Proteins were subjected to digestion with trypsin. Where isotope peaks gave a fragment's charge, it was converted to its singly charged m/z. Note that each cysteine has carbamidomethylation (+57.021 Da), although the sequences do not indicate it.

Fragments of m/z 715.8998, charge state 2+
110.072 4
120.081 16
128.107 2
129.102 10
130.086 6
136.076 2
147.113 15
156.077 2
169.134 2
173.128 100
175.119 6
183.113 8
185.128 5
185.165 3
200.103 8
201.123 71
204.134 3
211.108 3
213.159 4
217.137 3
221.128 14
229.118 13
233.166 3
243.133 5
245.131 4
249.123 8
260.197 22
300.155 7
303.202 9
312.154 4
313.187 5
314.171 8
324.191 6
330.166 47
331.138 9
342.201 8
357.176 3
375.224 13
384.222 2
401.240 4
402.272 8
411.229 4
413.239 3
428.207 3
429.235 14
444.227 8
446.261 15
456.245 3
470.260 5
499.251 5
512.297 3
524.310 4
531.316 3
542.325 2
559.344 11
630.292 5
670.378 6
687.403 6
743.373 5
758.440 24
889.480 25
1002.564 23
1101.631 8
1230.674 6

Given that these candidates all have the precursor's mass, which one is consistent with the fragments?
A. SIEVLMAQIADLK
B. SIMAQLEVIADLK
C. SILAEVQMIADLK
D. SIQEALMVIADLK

A, peptide SIEVLMAQIADLK.

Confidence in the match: 99%
Peak identities: 129.10 y1-18 | 130.09 y1-17 | 147.11 y1 | 173.13 a2 | 183.11 b2-18 | 185.13 int. IA | 185.17 int. VL-28 | 200.10 int. AQ | 201.12 b2 | 211.11 int. EV-18 | 213.16 int. VL | 217.14 int. LM-28 | 229.12 int. EV | 243.13 int. IE | 245.13 int. LM | 260.20 y2 | 300.16 int. IAD | 312.15 b3-18 | 313.19 int. AQI | 324.19 int. IEV-18 | 330.17 b3 | 342.20 int. IEV | 375.22 y3 | 384.22 int. AQIA | 401.24 a4 | 413.24 int. IADL | 429.24 b4 | 444.23 int. LMAQ | 446.26 y4 | 524.31 b5-18 | 559.34 y5 | 670.38 y6-17 | 687.40 y6 | 758.44 y7 | 889.48 y8 | 1002.56 y9 | 1101.63 y10 | 1230.67 y11